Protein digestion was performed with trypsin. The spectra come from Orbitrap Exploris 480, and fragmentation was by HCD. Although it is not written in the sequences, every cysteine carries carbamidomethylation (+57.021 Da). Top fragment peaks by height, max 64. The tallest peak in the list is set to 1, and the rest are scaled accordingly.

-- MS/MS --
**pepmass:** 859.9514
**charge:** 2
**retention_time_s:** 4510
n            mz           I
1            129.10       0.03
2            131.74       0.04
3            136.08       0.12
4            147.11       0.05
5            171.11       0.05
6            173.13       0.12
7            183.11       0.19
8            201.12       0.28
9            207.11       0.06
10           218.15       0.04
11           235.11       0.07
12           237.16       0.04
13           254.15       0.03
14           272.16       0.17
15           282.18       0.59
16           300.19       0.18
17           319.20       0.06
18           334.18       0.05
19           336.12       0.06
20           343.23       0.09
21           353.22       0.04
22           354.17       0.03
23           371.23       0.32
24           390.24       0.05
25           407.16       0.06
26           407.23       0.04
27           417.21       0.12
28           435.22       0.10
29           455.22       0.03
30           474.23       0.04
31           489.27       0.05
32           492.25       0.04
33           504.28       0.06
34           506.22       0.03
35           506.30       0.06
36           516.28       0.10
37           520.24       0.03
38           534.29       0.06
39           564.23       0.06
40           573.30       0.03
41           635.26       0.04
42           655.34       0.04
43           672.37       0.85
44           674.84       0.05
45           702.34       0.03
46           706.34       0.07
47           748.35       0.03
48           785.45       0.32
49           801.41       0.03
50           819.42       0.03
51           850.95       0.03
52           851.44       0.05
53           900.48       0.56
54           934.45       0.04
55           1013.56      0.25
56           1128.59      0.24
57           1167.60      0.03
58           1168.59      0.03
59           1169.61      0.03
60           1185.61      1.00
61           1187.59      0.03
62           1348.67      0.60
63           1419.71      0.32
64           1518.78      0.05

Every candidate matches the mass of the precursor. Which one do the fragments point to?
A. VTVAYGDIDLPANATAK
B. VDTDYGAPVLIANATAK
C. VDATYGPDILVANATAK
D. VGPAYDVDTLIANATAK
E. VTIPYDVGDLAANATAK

Best fit: A

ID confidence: firm, 99%
Labelled peaks: y1-H2O at 129.10; Y immonium at 136.08; y1 at 147.11; internal-VA at 171.11; a2 at 173.13; b2-H2O at 183.11; b2 at 201.12; internal-AY-CO at 207.11; y2 at 218.15; internal-AY at 235.11; internal-TVA-H2O at 254.15; internal-TVA at 272.16; b3-H2O at 282.18; b3 at 300.19; y3 at 319.20; internal-VAY at 334.18; internal-YGD at 336.12; a4 at 343.23; b4-H2O at 353.22; internal-PANA at 354.17; b4 at 371.23; internal-AYGD at 407.16; internal-TVAY at 435.22; internal-PANAT at 455.22; y5 at 504.28; a5 at 506.30; b5-H2O at 516.28; b5 at 534.29; b6-H2O at 573.30; y7-NH3 at 655.34; y7 at 672.37; y13^2 at 674.84; b7 at 706.34; y8 at 785.45; b8-H2O at 801.41; b8 at 819.42; p-H2O^2 at 850.95; p-NH3^2 at 851.44; y9 at 900.48; b9 at 934.45; y10 at 1013.56; y11 at 1128.59; y12-H2O at 1167.60; y12-NH3 at 1168.59; y12 at 1185.61; y13 at 1348.67; y14 at 1419.71; y15 at 1518.78